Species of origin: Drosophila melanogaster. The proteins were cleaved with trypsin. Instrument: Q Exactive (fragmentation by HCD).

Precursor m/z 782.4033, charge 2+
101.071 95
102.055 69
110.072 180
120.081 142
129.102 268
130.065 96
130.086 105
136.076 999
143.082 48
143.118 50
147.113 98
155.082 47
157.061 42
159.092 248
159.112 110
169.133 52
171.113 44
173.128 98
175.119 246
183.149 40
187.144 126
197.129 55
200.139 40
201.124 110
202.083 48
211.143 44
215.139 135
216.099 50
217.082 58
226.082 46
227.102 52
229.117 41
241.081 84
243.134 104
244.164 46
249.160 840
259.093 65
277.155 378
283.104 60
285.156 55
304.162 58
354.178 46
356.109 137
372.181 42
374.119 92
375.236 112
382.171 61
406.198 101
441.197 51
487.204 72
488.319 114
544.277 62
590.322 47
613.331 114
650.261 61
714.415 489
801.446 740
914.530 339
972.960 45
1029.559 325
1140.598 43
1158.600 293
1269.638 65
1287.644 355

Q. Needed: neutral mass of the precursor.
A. 1562.792 Da, calculated as (m/z − 1.00728) × 2.

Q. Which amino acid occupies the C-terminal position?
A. Arginine, i.e. R.

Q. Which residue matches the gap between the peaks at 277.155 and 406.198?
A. The gap is 129.043, which matches glutamate (E), residue mass 129.043.

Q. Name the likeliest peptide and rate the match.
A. YLEEDISPEISIR 90%

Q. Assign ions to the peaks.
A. 102.055: imm E | 136.076: imm Y | 173.128: int IS-CO | 175.119: y1 | 201.124: int IS | 215.139: int LE-CO | 227.102: int PE | 229.117: int DI | 241.081: int EE-H2O | 243.134: int LE | 249.160: a2 | 259.093: int EE | 277.155: b2 | 356.109: int EED-H2O | 374.119: int EED | 375.236: y3 | 406.198: b3 | 487.204: int LEED | 488.319: y4 | 650.261: b5 | 714.415: y6 | 801.446: y7 | 914.530: y8 | 1029.559: y9 | 1140.598: y10-H2O | 1158.600: y10 | 1269.638: y11-H2O | 1287.644: y11

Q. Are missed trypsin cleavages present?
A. No missed sites.